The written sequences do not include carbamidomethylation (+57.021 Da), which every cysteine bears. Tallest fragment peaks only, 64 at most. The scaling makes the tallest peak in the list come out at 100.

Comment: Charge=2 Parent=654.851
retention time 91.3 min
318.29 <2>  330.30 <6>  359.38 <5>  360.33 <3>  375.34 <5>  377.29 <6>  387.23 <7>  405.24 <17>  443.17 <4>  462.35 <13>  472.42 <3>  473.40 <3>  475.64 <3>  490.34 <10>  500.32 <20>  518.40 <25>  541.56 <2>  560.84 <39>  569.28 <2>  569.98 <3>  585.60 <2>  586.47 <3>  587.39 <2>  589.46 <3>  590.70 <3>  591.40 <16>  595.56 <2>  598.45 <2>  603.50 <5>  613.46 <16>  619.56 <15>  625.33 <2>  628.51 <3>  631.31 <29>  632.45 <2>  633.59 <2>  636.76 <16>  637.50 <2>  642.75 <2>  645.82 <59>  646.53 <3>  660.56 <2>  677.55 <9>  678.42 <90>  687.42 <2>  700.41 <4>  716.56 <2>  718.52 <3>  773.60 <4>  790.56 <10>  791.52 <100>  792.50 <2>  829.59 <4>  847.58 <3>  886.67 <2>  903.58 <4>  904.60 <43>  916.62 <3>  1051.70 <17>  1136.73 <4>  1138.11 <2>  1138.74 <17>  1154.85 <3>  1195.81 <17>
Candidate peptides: {"IGSFLLSESGYK[+8.0142]": 0.99}
Bond coverage: 10 of 11
From protein: Conserved virulence factor B (cvfB, Q99U93)
Location: 172-183
Observed mass: 1307.687 Da
Order not shown by the fragments: Y11-K12
Assignments:
y2: 318.29
y3: 375.34
a4: 377.29
b4: 405.24
y4: 462.35
a5: 490.34
b5-H2O: 500.32
b5: 518.40
y10-H2O^2: 560.84
y10^2: 569.98
y5: 591.40
y11^2: 598.45
a6: 603.50
b6-H2O: 613.46
precursor-H2O^2: 645.82
y6: 678.42
b7: 718.52
y7-H2O: 773.60
y7: 791.52
y7 iso1: 792.50
b8-H2O: 829.59
b8: 847.58
y8-H2O: 886.67
y8: 904.60
b9-H2O: 916.62
y9: 1051.70
b11-H2O: 1136.73
y10: 1138.74
y11: 1195.81

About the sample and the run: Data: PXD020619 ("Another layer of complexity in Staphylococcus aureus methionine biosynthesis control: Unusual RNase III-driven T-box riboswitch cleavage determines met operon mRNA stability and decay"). Organism(s): Staphylococcus aureus subsp. aureus str. Newman. Cleavage enzyme: trypsin. Which fragmentation method? CID. The fragment scans are low resolution (about ±0.5 m/z).